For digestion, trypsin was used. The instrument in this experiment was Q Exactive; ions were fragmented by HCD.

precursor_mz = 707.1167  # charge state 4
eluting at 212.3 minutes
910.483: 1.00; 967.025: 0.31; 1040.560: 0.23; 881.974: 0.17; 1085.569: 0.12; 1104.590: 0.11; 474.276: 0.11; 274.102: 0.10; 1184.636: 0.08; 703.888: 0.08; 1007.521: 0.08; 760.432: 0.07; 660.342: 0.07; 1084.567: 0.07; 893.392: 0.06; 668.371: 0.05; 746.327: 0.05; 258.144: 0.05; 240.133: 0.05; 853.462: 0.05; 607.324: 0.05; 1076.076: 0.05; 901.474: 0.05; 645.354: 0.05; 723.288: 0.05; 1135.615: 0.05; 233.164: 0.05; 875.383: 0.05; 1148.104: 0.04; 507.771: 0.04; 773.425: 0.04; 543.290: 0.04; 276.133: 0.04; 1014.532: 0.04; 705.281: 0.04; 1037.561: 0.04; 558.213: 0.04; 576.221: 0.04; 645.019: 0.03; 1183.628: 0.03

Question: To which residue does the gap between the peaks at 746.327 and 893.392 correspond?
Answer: Observed 147.065, residue mass 147.068, matched to phenylalanine (F).

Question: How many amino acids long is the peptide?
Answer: Number of residues: 29.

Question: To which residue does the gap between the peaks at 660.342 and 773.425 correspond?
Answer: A gap of 113.083 fits leucine or isoleucine (L/I), residue mass 113.084.

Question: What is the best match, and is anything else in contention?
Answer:
1. AVSADSSGAFIGGGELASLKSFIADGNKR (near certain, 99%)

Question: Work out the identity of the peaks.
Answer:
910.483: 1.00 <y18++>; 967.025: 0.31 <y19++>; 1040.560: 0.23 <y20++>; 881.974: 0.17 <y17++>; 1085.569: 0.12 <unassigned>; 1104.590: 0.11 <y22++>; 474.276: 0.11 <y4>; 274.102: 0.10 <internal-SAD>; 1184.636: 0.08 <unassigned>; 703.888: 0.08 <y13++>; 1007.521: 0.08 <y9>; 760.432: 0.07 <y14++>; 660.342: 0.07 <y6>; 1084.567: 0.07 <unassigned>; 893.392: 0.06 <b10>; 668.371: 0.05 <y12++>; 746.327: 0.05 <b9>; 258.144: 0.05 <b3>; 240.133: 0.05 <b3-H2O>; 853.462: 0.05 <y16++>; 607.324: 0.05 <y18+++>; 1076.076: 0.05 <y21++>; 901.474: 0.05 <y18-H2O++>; 645.354: 0.05 <y19+++ isotope>; 723.288: 0.05 <unassigned>; 1135.615: 0.05 <y10>; 233.164: 0.05 <unassigned>; 875.383: 0.05 <b10-H2O>; 1148.104: 0.04 <y23++>; 507.771: 0.04 <unassigned>; 773.425: 0.04 <y7>; 543.290: 0.04 <unassigned>; 276.133: 0.04 <internal-GAF>; 1014.532: 0.04 <unassigned>; 705.281: 0.04 <unassigned>; 1037.561: 0.04 <unassigned>; 558.213: 0.04 <unassigned>; 576.221: 0.04 <unassigned>; 645.019: 0.03 <y19+++>; 1183.628: 0.03 <unassigned>

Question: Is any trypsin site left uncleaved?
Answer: Cleavage did not occur after K20 and K28; the total is 2.